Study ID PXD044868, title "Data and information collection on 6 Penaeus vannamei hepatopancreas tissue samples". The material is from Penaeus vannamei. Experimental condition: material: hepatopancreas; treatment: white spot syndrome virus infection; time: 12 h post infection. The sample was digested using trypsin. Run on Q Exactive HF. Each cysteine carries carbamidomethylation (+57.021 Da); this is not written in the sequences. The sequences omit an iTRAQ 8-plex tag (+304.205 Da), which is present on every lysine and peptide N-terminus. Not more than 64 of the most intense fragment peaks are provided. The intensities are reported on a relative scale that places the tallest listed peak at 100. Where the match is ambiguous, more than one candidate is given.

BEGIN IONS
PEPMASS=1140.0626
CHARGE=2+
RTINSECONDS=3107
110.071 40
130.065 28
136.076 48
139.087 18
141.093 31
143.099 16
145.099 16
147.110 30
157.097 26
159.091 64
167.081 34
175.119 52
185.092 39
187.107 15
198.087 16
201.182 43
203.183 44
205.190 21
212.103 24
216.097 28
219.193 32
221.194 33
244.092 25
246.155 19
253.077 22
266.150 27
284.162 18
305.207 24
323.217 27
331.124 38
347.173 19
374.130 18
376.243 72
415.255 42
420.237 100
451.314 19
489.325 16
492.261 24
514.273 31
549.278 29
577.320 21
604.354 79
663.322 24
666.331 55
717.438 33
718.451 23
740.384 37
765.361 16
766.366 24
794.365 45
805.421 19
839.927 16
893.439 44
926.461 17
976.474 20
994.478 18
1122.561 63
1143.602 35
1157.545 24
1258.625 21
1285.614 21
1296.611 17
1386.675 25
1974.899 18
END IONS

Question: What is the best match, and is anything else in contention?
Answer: DEGGMVTYPLFSGESMVR (90%)

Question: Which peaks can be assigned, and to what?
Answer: 136.076 (Imm-Y), 175.119 (y1), 244.092 (int EGG), 420.237 (b1), 492.261 (y4), 549.278 (b2), 663.322 (b4), 765.361 (y7), 766.366 (a5), 794.365 (b5), 893.439 (b6), 976.474 (b7-H2O), 994.478 (b7), 1122.561 (y10), 1157.545 (b8), 1285.614 (y11), 1386.675 (y12)

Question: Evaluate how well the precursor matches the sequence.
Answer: Computed m/z 1140.0531, giving +8.3 ppm error.

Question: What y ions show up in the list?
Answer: y1, y4, y7, y10, y11 and y12.

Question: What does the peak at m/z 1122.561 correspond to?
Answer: The peak at m/z 1122.561 belongs to y10, i.e. the last 10 residues (PLFSGESMVR), charge 1+.